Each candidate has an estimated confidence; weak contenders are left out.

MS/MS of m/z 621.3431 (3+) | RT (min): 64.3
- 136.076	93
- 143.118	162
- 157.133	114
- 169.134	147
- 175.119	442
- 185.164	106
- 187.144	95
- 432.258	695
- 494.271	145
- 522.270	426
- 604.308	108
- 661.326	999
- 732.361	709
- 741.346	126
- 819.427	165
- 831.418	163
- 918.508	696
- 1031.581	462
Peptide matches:
* ALEAHPSLVIVAGGDGTVR	0.99
Formula: C81H136N24O26 | Error: +0.9 ppm | Matched intensity: 88% | Backbone bonds with an ion: 9 of 18 | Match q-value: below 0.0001 | Neutral mass: 1861.007 Da
Peak identities:
- a(2), 157.133
- y(1), 175.119
- y(4), 432.258
- a(5), 494.271
- b(5), 522.270
- y(6), 604.308
- y(7), 661.326
- y(8), 732.361
- b(8), 819.427
- y(9), 831.418
- b(9), 918.508
- b(10), 1031.581

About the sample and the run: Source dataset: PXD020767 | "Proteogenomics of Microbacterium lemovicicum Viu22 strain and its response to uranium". Organism of origin: Microbacterium sp. LEw-1055. Enzyme used for proteolysis: trypsin. The instrument used was Q Exactive HF.